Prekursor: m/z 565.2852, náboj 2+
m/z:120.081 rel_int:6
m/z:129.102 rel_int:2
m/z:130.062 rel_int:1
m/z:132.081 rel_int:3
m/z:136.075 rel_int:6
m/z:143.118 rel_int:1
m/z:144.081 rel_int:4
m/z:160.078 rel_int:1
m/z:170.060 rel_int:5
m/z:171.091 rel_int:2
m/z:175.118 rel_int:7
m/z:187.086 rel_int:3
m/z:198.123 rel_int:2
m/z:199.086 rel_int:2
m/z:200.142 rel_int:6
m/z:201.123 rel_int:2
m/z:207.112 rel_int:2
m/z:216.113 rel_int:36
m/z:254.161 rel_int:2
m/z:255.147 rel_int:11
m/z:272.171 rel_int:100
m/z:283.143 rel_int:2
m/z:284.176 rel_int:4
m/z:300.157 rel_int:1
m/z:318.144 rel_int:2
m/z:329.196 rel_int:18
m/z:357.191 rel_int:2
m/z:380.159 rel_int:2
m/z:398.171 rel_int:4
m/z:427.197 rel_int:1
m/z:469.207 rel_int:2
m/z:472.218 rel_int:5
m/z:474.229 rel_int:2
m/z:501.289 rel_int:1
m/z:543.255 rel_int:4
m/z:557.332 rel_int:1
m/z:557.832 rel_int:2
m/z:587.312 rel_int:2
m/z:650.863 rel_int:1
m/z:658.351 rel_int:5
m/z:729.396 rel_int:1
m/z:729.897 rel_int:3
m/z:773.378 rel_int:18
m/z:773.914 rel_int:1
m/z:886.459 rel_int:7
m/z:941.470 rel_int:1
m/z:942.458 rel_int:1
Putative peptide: [Carbamidomethyl]-WIDALSDPR
Conf.: 0.90
Runners-up: none found
Mods: carbamidomethylation on the N-terminus | Error: -0.5 ppm | Share of listed intensity explained: 75%
Peak labels:
272.171,y(2)
216.113,a(1)
329.196,a(2)
773.378,y(7)
255.147,y(2)-NH3
886.459,y(8)
175.118,y(1)
658.351,y(6)
472.218,b(3)
543.255,b(4)
357.191,b(2)
474.229,y(4)
254.161,y(2)-H2O
587.312,y(5)
201.123,int(LS)
300.157,int(IDA)

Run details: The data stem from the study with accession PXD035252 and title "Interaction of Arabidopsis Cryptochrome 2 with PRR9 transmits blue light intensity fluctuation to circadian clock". Species sampled: Arabidopsis thaliana. Protease: trypsin. Setup: Orbitrap Fusion Lumos, HCD.